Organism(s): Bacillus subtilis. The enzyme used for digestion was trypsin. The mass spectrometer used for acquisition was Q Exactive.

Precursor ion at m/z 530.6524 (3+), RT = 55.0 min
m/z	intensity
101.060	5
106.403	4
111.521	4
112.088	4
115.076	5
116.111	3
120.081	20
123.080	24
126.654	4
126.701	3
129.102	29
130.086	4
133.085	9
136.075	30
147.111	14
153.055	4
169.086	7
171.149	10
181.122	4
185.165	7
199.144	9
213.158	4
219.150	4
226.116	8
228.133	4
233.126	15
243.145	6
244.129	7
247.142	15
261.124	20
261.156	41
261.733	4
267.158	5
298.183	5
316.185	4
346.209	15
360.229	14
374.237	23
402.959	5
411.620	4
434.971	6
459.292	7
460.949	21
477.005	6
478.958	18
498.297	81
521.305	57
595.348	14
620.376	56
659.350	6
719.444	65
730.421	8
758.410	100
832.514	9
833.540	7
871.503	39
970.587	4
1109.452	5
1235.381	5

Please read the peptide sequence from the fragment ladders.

The neutral mass is 1588.935 Da for the 3+ precursor at m/z 530.6524.

Starting from water plus a proton (19.018), the y series reads from the C-terminus:
y1 147.111: +128.093 = K
y2 261.156: +114.045 = N
y3 374.237: +113.081 = L/I
y4 521.305: +147.068 = F
y5 620.376: +99.071 = V
y6 719.444: +99.068 = V
y7 832.514: +113.070 = L/I
The whole peptide (MH+) lies 757.43 above the last y ion, matching unidentified residues

Start at 1.007 (a proton) and follow the b series from the N-terminus:
b2 243.145: +242.138 = a gap, perhaps E + L/I, or K + N
b 498.297: +255.152 = a gap, perhaps R + V
b 595.348: +97.051 = P
b 758.410: +163.062 = Y
b 871.503: +113.093 = L/I
b 970.587: +99.084 = V

Combined: (242.138 Da)(255.152 Da)PYLVVFLNK. These steps give only the mass of each gap. Any L could be I.

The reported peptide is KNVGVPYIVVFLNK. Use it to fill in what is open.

242.138 = KN (calculated 242.138)
255.152 = VGV (calculated 255.158)
Its calculated mass is 1588.934 Da, and the precursor gives 1588.935.

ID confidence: almost certain
Annotated peaks: 120.08 is imm(F); 129.10 is y1-H2O; 130.09 is y1-NH3; 136.08 is imm(Y); 147.11 is y1; 171.15 is int VV-CO; 185.17 is int IV-CO; 199.14 is int VV; 213.16 is int IV; 219.15 is int VF-CO; 226.12 is b2-NH3; 228.13 is int LN; 233.13 is int PY-CO; 243.15 is b2; 244.13 is y2-NH3; 247.14 is int VF; 261.12 is int PY; 261.16 is y2; 298.18 is b6++; 346.21 is int VVF; 360.23 is y6++; 374.24 is y3; 498.30 is b5; 521.31 is y4; 595.35 is b6; 620.38 is y5; 719.44 is y6; 730.42 is a7; 758.41 is b7; 832.51 is y7; 871.50 is b8; 970.59 is b9